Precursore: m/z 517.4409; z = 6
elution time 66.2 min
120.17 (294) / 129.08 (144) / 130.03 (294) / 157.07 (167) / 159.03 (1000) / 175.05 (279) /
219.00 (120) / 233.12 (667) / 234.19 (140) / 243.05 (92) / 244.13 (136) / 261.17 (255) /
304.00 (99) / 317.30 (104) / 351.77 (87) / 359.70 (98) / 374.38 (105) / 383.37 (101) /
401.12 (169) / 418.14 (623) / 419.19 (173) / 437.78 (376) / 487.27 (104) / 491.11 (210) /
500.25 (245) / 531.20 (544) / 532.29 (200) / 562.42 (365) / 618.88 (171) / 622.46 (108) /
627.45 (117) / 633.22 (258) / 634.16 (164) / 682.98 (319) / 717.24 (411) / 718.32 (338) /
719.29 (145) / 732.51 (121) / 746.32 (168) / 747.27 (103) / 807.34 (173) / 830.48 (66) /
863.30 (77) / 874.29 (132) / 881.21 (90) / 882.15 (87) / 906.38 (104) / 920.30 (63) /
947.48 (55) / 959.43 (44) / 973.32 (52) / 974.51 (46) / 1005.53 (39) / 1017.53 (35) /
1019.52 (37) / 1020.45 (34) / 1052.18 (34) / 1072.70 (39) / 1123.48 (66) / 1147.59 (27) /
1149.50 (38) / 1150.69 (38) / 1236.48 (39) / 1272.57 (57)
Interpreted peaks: y1 175.05, y2 304.00, y3 418.14, y4 531.20, y5 717.24, y6 830.48, b2 261.17, b4 491.11, b9 1123.48, b9^2+ 562.42, b10 1236.48, b10^2+ 618.88, b11^2+ 682.98, b12^2+ 732.51, y1-H2O 157.07, y3-NH3 401.12, b2-H2O 243.05, b7-H2O 863.30, b17-H2O^2+ 1005.53, a2 233.12, immonium W 159.03, y3 isotope 419.19, y4 isotope 532.29
Leading candidate: FIDDPRHIEIQVLADKHGNALWLNER
Match probability: 0.99
Not ruled out: n/a
Molecular formula: C139H215N41O40; Calculated monoisotopic mass: 3098.6050 Da; Intensity explained: 56%; From protein: Propionyl-CoA carboxylase alpha chain, mitochondrial (pcca.L, A0A1L8HH71); Organism: Xenopus laevis; Measured neutral mass: 3098.602 Da; Residues the ladder does not order: F1-I2, P5-E9, L13-A20

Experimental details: The sample is from Xenopus laevis. Recorded for this sample: material: egg extract; extract: biotinylated H3.3 N-terminal tail peptide pull-down, streptavidin beads. Enzymatic digestion was performed using trypsin. The instrument was Orbitrap Fusion, and the fragmentation method was HCD. MS2 resolution: low (0.5 m/z tolerance).